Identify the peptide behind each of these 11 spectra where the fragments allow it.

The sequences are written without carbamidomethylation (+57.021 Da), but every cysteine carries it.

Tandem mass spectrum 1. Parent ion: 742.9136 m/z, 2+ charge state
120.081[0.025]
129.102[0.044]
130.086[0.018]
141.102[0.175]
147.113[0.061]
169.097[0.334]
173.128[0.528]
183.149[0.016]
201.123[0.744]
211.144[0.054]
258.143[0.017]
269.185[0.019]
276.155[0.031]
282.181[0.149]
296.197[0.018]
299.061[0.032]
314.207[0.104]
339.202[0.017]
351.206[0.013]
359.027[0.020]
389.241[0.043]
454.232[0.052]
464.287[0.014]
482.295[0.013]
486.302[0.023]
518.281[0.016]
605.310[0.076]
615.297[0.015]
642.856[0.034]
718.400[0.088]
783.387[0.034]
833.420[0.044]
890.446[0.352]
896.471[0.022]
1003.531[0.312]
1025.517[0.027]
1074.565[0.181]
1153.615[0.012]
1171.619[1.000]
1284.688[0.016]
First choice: SILPALGDLSELEK (confidence 99%)
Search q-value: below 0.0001
Observed mass: 1483.813 Da
Order not fixed by the main ion series: S1-I2
Ions assigned: 147.113 [y1], 276.155 [y2], 389.241 [y3], 518.281 [y4], 605.310 [y5], 718.400 [y6], 833.420 [y7], 890.446 [y8], 1003.531 [y9], 1074.565 [y10], 1171.619 [y11], 642.856 [y12++], 201.123 [b2], 314.207 [b3], 482.295 [b5], 129.102 [y1-H2O], 130.086 [y1-NH3], 258.143 [y2-H2O], 1153.615 [y11-H2O], 296.197 [b3-H2O], 464.287 [b5-H2O], 173.128 [a2], 141.102 [int. PA-CO], 169.097 [int. PA], 183.149 [int. LP-CO], 211.144 [int. LP], 282.181 [int. LPA], 339.202 [int. PALG], 454.232 [int. PALGD]

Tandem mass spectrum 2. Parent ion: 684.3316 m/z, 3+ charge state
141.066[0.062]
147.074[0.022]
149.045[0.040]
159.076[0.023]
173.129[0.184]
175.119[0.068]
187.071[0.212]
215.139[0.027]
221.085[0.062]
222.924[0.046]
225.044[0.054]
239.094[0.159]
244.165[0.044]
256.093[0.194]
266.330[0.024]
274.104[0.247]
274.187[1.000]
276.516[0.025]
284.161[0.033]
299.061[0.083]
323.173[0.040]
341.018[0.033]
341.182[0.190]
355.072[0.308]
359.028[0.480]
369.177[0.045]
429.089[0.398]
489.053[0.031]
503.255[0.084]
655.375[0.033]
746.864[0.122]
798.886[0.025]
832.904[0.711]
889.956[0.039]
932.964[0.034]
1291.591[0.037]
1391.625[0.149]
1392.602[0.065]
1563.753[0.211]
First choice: ADSITAENIAQRYDNDVR (confidence 90%)
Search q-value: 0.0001
Observed mass: 2049.973 Da
Order not fixed by the main ion series: A1-D2, E7-D14, N15-D16
Ions assigned: 175.119 [y1], 274.187 [y2], 503.255 [y4], 746.864 [y12++], 1563.753 [y13], 832.904 [y14++], 932.964 [y16++], 187.071 [b2], 274.104 [b3], 256.093 [b3-H2O], 369.177 [b4-H2O], 159.076 [a2], 215.139 [int. IT]

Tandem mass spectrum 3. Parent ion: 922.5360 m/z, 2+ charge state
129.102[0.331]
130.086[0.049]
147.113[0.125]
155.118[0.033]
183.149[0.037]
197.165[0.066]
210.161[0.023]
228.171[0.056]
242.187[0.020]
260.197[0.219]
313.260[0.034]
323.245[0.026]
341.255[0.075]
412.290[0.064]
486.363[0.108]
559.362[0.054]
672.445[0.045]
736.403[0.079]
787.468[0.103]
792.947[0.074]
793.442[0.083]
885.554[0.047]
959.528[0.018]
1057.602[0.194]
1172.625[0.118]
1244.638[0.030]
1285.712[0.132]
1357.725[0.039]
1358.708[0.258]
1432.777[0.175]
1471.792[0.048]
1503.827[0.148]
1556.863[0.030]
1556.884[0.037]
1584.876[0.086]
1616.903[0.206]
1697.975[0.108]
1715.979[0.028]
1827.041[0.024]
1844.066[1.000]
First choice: KVIAFLDGDRAGDLILK (confidence 99%)
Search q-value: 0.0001
Observed mass: 1843.057 Da
Order not fixed by the main ion series: G8-D9, R10-D13
Ions assigned: 147.113 [y1], 260.197 [y2], 486.363 [y4], 885.554 [y8], 1057.602 [y10], 1172.625 [y11], 1285.712 [y12], 1432.777 [y13], 1503.827 [y14], 1616.903 [y15], 1715.979 [y16], 228.171 [b2], 341.255 [b3], 412.290 [b4], 559.362 [b5], 672.445 [b6], 787.468 [b7], 959.528 [b9], 1358.708 [b13], 1471.792 [b14], 736.403 [b14++], 1584.876 [b15], 792.947 [b15++], 1697.975 [b16], 129.102 [y1-H2O], 130.086 [y1-NH3], 242.187 [y2-H2O], 210.161 [b2-H2O], 323.245 [b3-H2O], 313.260 [a3], 1556.884 [a15], 1844.066 [parent], 793.442 [b15++ 13C]

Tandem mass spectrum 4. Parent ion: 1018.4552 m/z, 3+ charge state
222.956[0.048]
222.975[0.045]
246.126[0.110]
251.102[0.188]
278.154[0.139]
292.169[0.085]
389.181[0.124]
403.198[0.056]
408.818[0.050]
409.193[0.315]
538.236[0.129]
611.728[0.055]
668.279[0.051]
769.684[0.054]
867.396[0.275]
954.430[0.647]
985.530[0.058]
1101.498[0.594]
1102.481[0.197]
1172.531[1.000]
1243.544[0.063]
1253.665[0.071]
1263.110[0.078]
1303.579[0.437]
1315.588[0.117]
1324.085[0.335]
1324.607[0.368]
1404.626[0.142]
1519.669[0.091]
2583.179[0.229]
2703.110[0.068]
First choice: DYKPDRPM[Oxidation]SPFGQNTMAFSSIEEMMK (confidence 85%)
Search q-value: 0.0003
Observed mass: 3052.344 Da
Order not fixed by the main ion series: D1-K3, P4-N14, S20-E22, M25-K26
Ions assigned: 278.154 [y2], 409.193 [y3], 538.236 [y4], 867.396 [y7], 954.430 [y8], 1101.498 [y9], 1172.531 [y10], 1303.579 [y11], 1404.626 [y12], 1324.085 [y23++], 2583.179 [y23-CH4SO], 1315.588 [y23-NH3++], 389.181 [b3-H2O], 251.102 [a2], 292.169 [int. YK]

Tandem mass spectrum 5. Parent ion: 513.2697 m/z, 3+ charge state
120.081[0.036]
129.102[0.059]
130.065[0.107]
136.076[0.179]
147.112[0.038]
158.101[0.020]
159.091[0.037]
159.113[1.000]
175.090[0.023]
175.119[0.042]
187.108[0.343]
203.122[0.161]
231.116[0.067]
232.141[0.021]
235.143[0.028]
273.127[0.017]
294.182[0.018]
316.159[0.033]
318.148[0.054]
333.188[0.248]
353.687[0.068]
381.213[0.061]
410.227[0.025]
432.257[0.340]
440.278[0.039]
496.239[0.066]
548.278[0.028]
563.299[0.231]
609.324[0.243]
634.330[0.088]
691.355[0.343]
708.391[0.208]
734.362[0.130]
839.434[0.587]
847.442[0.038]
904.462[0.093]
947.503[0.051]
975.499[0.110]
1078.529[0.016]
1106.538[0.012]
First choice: YVREWLGAMVTGR (confidence 99%)
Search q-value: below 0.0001
Observed mass: 1536.787 Da
Order not fixed by the main ion series: Y1-E4
Ions assigned: 175.119 [y1], 232.141 [y2], 333.188 [y3], 432.257 [y4], 563.299 [y5], 634.330 [y6], 691.355 [y7], 548.278 [b4], 734.362 [b5], 847.442 [b6], 904.462 [b7], 975.499 [b8], 1106.538 [b9], 316.159 [y3-NH3], 235.143 [a2], 947.503 [a8], 136.076 [imm Y], 159.091 [imm W]

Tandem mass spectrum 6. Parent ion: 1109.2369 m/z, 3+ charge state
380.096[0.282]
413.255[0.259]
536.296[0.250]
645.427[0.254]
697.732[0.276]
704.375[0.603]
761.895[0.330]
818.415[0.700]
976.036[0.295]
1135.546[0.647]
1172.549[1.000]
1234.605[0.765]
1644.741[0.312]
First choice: TDIPEWLYPHISNVDVVIVMSVNPGFAGQK (confidence 60%)
Observed mass: 3324.689 Da
Ions assigned: 704.375 [y7], 818.415 [y8], 1135.546 [y11], 1234.605 [y12]

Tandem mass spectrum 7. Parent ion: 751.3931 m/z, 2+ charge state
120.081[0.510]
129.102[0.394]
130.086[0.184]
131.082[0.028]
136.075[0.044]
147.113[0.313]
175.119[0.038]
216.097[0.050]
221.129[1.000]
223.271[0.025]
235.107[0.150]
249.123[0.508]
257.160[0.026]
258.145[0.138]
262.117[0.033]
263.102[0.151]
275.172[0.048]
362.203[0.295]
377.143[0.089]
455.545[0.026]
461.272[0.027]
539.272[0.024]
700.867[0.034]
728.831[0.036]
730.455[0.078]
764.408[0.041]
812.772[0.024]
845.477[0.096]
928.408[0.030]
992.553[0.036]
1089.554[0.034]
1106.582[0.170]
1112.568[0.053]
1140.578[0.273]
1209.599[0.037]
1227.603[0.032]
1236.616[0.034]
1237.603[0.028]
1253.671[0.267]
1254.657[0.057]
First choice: TFFNFDRLVSQK (confidence 99%)
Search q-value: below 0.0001
Observed mass: 1500.772 Da
Order not fixed by the main ion series: R7-L8
Ions assigned: 147.113 [y1], 275.172 [y2], 362.203 [y3], 461.272 [y4], 730.455 [y6], 845.477 [y7], 992.553 [y8], 1106.582 [y9], 1253.671 [y10], 700.867 [y11++], 249.123 [b2], 1140.578 [b9], 1227.603 [b10], 129.102 [y1-H2O], 130.086 [y1-NH3], 257.160 [y2-H2O], 258.145 [y2-NH3], 1089.554 [y9-NH3], 1236.616 [y10-NH3], 1209.599 [b10-H2O], 221.129 [a2], 216.097 [int. SQ], 235.107 [int. FD-CO], 262.117 [int. FN], 263.102 [int. FD], 377.143 [int. NFD], 120.081 [imm F]

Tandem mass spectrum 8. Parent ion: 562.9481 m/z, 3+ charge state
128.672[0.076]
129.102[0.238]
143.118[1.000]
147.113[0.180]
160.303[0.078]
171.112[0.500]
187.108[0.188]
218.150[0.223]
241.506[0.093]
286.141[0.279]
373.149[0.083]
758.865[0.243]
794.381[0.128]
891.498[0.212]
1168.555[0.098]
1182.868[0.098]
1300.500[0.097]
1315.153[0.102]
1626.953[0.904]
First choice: VADVGCGHGASTILMAK (confidence 90%)
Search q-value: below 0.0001
Observed mass: 1685.822 Da
Order not fixed by the main ion series: V4-H8, G9-M15
Ions assigned: 147.113 [y1], 218.150 [y2], 891.498 [y9], 758.865 [y15++], 794.381 [y16++], 171.112 [b2], 286.141 [b3], 129.102 [y1-H2O], 143.118 [a2]

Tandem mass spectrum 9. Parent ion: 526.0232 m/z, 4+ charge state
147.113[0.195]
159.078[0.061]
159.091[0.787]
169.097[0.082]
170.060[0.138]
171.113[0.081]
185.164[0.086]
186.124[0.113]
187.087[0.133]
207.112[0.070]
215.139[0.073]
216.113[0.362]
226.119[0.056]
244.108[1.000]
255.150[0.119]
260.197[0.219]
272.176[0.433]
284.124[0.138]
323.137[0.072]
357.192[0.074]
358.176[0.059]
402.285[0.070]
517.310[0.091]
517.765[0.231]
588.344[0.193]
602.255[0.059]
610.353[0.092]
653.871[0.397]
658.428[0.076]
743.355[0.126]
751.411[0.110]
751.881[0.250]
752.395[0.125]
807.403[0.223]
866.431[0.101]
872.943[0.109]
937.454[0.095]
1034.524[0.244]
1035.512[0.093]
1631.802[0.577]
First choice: LGWIEADDKDHYGNKVIK (confidence 90%)
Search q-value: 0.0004
Observed mass: 2100.064 Da
Order not fixed by the main ion series: L1-G2, A6-Y12, G13-V16
Ions assigned: 147.113 [y1], 260.197 [y2], 658.428 [y6], 751.881 [y13++], 1631.802 [y14], 872.943 [y15++], 171.113 [b2], 357.192 [b3], 807.403 [y14-H2O++], 159.091 [imm W]

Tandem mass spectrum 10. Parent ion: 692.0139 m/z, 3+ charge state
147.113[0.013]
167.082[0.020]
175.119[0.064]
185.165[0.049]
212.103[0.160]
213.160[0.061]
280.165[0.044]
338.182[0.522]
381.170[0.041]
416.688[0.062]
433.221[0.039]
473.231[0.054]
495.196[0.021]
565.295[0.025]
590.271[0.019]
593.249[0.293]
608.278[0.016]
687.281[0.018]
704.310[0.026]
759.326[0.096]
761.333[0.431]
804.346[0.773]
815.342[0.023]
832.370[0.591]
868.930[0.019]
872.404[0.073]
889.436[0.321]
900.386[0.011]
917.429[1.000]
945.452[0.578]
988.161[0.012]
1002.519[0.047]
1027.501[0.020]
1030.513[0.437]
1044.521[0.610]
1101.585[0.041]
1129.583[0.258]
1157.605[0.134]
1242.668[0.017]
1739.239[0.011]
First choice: RFECPNIIVIAGNHDYR (confidence 99%)
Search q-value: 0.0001
Observed mass: 2073.020 Da
Order not fixed by the main ion series: R1-E3, P5-N6, H14-D15
Ions assigned: 175.119 [y1], 338.182 [y2], 590.271 [y4], 704.310 [y5], 761.333 [y6], 381.170 [y6++], 832.370 [y7], 416.688 [y7++], 945.452 [y8], 473.231 [y8++], 1044.521 [y9], 1157.605 [y10], 433.221 [b3], 593.249 [b4], 804.346 [b6], 917.429 [b7], 1030.513 [b8], 1129.583 [b9], 565.295 [b9++], 1242.668 [b10], 868.930 [b15++], 687.281 [y5-NH3], 815.342 [y7-NH3], 1027.501 [y9-NH3], 889.436 [a7], 1002.519 [a8], 1101.585 [a9], 185.165 [int. IV-CO], 212.103 [int. PN], 213.160 [int. IV]

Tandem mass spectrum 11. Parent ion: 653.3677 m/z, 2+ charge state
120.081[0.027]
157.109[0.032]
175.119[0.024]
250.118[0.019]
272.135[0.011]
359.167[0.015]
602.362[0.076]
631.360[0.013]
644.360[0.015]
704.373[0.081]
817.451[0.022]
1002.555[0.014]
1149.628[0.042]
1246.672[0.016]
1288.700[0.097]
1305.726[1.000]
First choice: RFATLDILSGGR (confidence 90%)
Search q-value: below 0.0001
Observed mass: 1304.721 Da
Order not fixed by the main ion series: A3-D6, L8-G11
Ions assigned: 175.119 [y1], 602.362 [y6], 1002.555 [y10], 1149.628 [y11], 704.373 [b6], 817.451 [b7], 157.109 [y1-H2O], 272.135 [y3-NH3], 359.167 [y4-NH3], 644.360 [parent-H2O++], 1305.726 [parent], 120.081 [imm F]

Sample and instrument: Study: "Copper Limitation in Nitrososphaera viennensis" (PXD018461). Sample from Nitrososphaera viennensis EN76. Proteins were subjected to digestion with trypsin. The instrument was Q Exactive Plus. Fragment peaks have been charge-reduced to 1+ wherever their charge could be determined.